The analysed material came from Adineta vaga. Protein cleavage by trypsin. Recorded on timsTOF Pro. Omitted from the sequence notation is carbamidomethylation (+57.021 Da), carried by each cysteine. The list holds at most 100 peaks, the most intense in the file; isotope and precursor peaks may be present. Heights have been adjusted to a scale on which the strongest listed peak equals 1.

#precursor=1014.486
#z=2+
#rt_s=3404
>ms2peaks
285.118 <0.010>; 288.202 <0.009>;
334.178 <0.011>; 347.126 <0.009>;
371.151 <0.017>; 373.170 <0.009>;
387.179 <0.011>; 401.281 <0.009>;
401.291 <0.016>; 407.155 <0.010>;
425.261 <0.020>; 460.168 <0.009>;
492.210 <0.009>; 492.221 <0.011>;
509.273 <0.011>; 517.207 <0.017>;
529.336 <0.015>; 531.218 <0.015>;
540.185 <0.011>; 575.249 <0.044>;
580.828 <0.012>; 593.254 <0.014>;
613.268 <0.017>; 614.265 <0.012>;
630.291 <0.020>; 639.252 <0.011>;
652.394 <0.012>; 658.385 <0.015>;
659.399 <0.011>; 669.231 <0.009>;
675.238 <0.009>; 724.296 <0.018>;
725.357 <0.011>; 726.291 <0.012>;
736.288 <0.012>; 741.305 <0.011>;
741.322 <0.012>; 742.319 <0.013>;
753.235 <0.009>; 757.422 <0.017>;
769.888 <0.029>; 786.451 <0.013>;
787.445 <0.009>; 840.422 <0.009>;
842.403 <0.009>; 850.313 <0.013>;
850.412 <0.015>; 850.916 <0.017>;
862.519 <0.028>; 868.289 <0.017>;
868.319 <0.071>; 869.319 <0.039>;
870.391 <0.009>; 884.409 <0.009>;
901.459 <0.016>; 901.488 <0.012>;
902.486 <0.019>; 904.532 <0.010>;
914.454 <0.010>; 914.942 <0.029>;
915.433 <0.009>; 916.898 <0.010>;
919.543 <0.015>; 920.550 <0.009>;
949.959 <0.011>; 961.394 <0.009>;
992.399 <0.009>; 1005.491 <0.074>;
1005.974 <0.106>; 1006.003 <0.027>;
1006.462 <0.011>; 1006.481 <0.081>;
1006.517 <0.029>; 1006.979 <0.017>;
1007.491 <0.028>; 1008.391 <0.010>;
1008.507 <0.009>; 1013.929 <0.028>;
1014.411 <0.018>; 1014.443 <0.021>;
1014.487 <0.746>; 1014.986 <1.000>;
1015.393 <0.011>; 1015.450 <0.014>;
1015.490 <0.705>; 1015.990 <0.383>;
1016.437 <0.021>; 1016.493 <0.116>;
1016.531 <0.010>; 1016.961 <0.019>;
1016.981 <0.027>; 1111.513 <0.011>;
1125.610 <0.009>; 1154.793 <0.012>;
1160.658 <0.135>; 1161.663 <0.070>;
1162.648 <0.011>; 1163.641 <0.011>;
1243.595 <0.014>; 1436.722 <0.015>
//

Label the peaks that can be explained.
ion	m/z
y_3	425.261
b_5	492.210
internal PSGGPL	509.273
b_6-H2O	575.249
y_11²⁺	580.828
b_6	593.254
y_5	652.394
b_8-H2O	850.313
y_15²⁺	850.412
y_15²⁺ iso1	850.916
y_7	862.519
b_8	868.319
b_8 iso1	869.319
y_17²⁺	914.454
y_8	919.543
y_8 iso1	920.550
y_18²⁺	949.959
precursor-H2O²⁺	1005.491
precursor-NH3²⁺	1005.974
precursor-NH3²⁺ iso1	1006.481
precursor-NH3²⁺ iso2	1006.979
precursor²⁺	1014.487
precursor²⁺ iso1	1014.986
precursor²⁺ iso2	1015.490
precursor²⁺ iso3	1015.990
y_11	1160.658
y_11 iso1	1161.663

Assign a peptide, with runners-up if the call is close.
EAGAYTCDPSGGPLNLLHR (confidence 0.99)